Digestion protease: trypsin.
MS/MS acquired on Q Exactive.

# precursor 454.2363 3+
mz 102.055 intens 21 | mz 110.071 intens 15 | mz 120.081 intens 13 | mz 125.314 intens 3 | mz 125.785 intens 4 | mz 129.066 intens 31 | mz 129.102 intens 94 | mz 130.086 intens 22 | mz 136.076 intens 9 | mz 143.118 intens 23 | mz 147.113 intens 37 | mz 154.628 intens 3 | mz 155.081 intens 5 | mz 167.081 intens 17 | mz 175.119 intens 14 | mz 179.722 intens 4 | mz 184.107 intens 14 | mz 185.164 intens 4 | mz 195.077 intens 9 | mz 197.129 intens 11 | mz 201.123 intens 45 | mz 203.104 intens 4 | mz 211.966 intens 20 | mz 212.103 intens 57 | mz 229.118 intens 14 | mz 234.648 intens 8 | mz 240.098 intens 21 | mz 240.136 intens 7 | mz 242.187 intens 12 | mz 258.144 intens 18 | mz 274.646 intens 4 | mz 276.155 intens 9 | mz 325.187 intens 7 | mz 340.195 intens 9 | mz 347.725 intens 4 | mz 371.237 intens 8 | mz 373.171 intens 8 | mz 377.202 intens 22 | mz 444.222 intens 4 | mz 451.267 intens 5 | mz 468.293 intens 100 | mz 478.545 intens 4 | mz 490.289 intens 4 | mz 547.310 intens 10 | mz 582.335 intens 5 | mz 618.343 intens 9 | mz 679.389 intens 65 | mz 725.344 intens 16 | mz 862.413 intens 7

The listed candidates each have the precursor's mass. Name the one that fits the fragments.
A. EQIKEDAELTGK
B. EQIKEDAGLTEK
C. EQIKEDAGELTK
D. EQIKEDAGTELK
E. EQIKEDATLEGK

B - EQIKEDAGLTEK. b and y ions with a match: 4 for A, 7 for B, 5 for C, 5 for D and 4 for E.

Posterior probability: 99%
Peaks accounted for: y1-H2O (129.102), y1 (147.113), y3 (377.202), y1-NH3 (130.086), b2-H2O (240.098), a1 (102.055), y2-H2O (258.144), b6-H2O (725.344), y5 (547.310), y2 (276.155), y6 (618.343), internal KED (373.171), y8 (862.413), y4 (490.289)